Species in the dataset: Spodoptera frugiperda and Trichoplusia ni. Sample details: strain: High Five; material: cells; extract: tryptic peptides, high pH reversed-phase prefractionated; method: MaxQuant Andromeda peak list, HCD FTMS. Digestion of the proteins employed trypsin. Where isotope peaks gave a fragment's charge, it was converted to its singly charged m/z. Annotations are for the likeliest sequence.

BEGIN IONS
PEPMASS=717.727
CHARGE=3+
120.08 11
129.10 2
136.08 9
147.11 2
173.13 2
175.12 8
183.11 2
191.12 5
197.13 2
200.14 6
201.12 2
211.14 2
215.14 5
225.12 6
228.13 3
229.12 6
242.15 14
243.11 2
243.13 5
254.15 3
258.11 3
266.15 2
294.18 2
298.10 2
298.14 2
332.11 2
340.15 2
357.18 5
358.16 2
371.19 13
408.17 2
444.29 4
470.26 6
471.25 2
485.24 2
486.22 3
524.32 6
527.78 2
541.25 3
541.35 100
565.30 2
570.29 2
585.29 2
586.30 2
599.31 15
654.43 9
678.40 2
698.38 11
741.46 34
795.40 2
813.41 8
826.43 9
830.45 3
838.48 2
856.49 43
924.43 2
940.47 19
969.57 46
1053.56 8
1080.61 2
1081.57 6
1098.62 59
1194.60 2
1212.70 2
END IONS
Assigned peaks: y1 +R at 175.12; y4 +GVI at 444.29; y5 +P at 541.35; y6 +L at 654.43; y7 +S at 741.46; y8 +D at 856.49; y9 +L at 969.57; y10 +E at 1098.62; b2 +IQ at 242.15; b3 +E at 371.19; b4 +V at 470.26; b5 +E at 599.31; b6 +V at 698.38; b7 +Q at 826.43; b8 +N at 940.47; b9 +I at 1053.56; y5-NH3 at 524.32; y8-H2O at 838.48; y10-H2O at 1080.61; b2-NH3 at 225.12; int(SL-CO) at 173.13; int(SL-H2O) at 183.11; int(VQ-CO) at 200.14; int(SL) at 201.12; int(IE-CO) at 215.14; int(VQ) at 228.13; int(EV) at 229.12; int(QN) at 243.11; int(IE) at 243.13; int(PGV) at 254.15; int(QE) at 258.11; int(EVE-H2O) at 340.15; int(QEV) at 357.18; int(EVE) at 358.16; int(IELD) at 471.25; int(QEVE) at 486.22
Ranking:
1. IQEVEVQNIELDSLPGVIR | 99%
Modified residues: none; Calculated mass: 2150.1583 Da; Share of listed intensity explained: 85%; Bond coverage: 15 of 18; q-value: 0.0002; Neutral mass: 2150.159 Da